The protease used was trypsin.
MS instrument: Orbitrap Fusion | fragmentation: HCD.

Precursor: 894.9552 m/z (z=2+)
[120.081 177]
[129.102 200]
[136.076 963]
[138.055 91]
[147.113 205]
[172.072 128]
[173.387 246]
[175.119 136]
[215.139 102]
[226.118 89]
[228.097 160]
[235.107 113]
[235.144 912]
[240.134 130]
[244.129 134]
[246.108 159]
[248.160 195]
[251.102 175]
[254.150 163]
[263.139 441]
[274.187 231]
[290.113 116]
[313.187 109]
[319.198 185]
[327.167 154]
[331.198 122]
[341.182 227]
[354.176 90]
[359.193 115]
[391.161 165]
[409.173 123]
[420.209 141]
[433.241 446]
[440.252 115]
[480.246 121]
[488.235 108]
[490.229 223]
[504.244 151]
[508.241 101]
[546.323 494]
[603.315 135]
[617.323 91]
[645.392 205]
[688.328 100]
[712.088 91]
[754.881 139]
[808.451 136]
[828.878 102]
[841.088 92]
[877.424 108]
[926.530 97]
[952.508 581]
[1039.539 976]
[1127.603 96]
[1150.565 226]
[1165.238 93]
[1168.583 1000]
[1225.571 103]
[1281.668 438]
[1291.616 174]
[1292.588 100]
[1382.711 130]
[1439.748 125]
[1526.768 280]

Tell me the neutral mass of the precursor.
Neutral mass = 2 × (m/z − 1.00728) = 1787.896 Da.

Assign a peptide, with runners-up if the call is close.
VYSGTLESGSYVLNATK 0.99

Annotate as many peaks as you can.
- 147.113: y1
- 248.160: y2
- 319.198: y3
- 433.241: y4
- 546.323: y5
- 645.392: y6
- 808.451: y7
- 952.508: y9
- 1039.539: y10
- 1168.583: y11
- 1281.668: y12
- 1382.711: y13
- 1439.748: y14
- 1526.768: y15
- 263.139: b2
- 508.241: b5
- 129.102: y1-H2O
- 1150.565: y11-H2O
- 754.881: y15-H2O^2+
- 490.229: b5-H2O
- 603.315: b6-H2O
- 1225.571: b12-H2O
- 235.144: a2
- 480.246: a5
- 215.139: int TL
- 228.097: int SGT-H2O
- 246.108: int SGT
- 251.102: int YS
- 359.193: int SGTL
- 409.173: int YSGT
- 136.076: immonium Y

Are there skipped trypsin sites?
Zero missed sites.